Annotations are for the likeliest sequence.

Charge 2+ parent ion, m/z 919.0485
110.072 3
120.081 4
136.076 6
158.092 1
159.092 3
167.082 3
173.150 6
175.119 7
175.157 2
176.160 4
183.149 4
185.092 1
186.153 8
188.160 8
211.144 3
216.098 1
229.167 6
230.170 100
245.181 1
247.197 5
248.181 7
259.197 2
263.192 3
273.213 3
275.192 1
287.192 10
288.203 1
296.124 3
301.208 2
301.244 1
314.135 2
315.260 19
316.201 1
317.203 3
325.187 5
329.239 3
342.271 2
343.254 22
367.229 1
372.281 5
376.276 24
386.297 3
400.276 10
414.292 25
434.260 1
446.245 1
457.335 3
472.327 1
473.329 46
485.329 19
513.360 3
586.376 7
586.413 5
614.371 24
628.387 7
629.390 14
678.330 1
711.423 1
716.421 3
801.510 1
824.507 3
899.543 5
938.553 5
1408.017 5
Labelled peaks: 376.276 = y_1+ +K(tmt), 473.329 = y_2+ +P, 586.413 = y_3+ +L, 899.543 = y_6+ +PSE, 343.254 = b_1+ +(tmt)-I, 414.292 = b_2+ +A, 485.329 = b_3+ +A, 614.371 = b_4+ +E, 711.423 = b_5+ +P, 824.507 = b_6+ +L, 938.553 = b_7+ +N, 315.260 = a_1+, 386.297 = a_2+, 457.335 = a_3+, 586.376 = a_4+, 167.082 = internal PS-H2O, 183.149 = internal PL-CO, 185.092 = internal PS, 211.144 = internal PL, 296.124 = internal PSE-H2O, 314.135 = internal PSE, 325.187 = internal PLN, 230.170 = cleaved tag
Sequence: (tmt)-IAAEPLNPSELPK(tmt)
ID confidence: very strong, 99%
Mods: a TMT 6/10/11-plex tag on the N-terminus and a TMT 6/10/11-plex tag on K13
Formula: C78[13C]8H143N17[15N]2O24
Calculated monoisotopic mass: 1836.0762 Da
Error: +3.4 ppm
Cleavages seen: 10 of 12
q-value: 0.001
Order taken from the database: P8-E10

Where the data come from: The biological source of the sample is Emiliania huxleyi. The digesting enzyme was trypsin. The spectra come from Q Exactive HF, and fragmentation was by HCD.